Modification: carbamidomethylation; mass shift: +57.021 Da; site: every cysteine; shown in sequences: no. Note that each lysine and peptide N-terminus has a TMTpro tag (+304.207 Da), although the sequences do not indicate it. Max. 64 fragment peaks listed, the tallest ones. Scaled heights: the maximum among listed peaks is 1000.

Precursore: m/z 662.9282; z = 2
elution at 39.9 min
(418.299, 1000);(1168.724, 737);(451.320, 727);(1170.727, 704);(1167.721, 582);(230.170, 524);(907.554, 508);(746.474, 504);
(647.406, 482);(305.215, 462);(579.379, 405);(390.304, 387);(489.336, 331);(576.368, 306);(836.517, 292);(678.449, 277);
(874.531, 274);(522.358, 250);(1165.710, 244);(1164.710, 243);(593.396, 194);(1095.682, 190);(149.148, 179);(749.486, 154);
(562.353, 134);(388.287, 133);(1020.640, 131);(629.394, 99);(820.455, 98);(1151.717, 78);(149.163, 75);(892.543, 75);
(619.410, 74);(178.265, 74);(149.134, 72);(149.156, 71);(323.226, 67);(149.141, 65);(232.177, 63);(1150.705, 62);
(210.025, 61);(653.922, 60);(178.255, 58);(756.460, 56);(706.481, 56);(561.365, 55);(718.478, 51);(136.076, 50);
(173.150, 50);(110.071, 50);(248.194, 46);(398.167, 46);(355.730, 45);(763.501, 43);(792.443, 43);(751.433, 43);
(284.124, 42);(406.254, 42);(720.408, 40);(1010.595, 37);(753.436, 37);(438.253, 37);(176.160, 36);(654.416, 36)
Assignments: y1+ at 451.32, y2+ at 579.38, y3+ at 678.45, y4+ at 749.49, y5+ at 836.52, y6+ at 907.55, b1+ at 418.30, b2+ at 489.34, b3+ at 576.37, b4+ at 647.41, b5+ at 746.47, b6+ at 874.53, y2-H2O+ at 561.37, y2-NH3+ at 562.35, b4-H2O+ at 629.39, a1+ at 390.30, a4+ at 619.41, a5+ at 718.48, precursor-H2O++ at 653.92, precursor-NH3++ at 654.42, tag ion at 305.22
Hits:
1. IASAVQK (prob. 99%)
Elemental formula: C47[13C]14H107N11[15N]4O16
Calculated monoisotopic mass: 1323.8371 Da
Explained intensity: 53%
Taxon: Mus musculus
Order not fixed by the main ion series: none

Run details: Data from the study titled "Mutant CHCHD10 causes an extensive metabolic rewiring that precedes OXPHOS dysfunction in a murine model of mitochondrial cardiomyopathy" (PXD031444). The sample analysed here came from Mus musculus. Recorded for this sample: material: heart. Proteins were cut into peptides with trypsin. Measured on Orbitrap Fusion Lumos (HCD).